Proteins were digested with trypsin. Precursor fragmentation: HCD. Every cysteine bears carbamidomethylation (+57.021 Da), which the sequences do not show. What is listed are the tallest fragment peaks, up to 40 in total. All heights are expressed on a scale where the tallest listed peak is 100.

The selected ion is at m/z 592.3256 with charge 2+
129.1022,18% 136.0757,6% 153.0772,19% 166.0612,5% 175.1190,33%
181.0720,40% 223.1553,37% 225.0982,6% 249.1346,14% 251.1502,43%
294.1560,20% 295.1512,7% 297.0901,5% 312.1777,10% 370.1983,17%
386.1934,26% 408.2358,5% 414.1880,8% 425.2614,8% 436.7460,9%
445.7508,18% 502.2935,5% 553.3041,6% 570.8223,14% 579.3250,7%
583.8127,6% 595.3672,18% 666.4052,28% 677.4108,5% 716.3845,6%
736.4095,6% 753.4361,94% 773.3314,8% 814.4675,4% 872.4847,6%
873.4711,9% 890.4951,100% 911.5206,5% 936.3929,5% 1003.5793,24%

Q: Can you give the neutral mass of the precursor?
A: A neutral mass of 1182.637 Da follows from (m/z − 1.00728) × 2.

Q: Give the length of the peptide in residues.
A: 10 amino acid residues.

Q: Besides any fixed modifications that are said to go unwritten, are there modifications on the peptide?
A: Yes, this peptide has carbamylation on the N-terminus.

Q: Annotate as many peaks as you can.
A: {"175.1190": "y1", "312.1777": "y2", "425.2614": "y3", "595.3672": "y5", "666.4052": "y6", "753.4361": "y7", "890.4951": "y8", "445.7508": "y8++", "1003.5793": "y9", "502.2935": "y9++", "181.0720": "b1", "294.1560": "b2", "408.2358": "y3-NH3", "736.4095": "y7-NH3", "873.4711": "y8-NH3", "153.0772": "a1", "583.8127": "parent-NH3++", "223.1553": "int LH-CO", "225.0982": "int HS", "251.1502": "int LH"}

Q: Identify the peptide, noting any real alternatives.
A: [+43.0058]-HLHSAGIIHR [0.99]

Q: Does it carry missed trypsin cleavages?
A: No.

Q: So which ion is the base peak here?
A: m/z 890.4951 = y8; the last 8 residues (HSAGIIHR), charge 1+.

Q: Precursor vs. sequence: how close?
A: By calculation the m/z is 592.3258, which means an error of -0.3 ppm.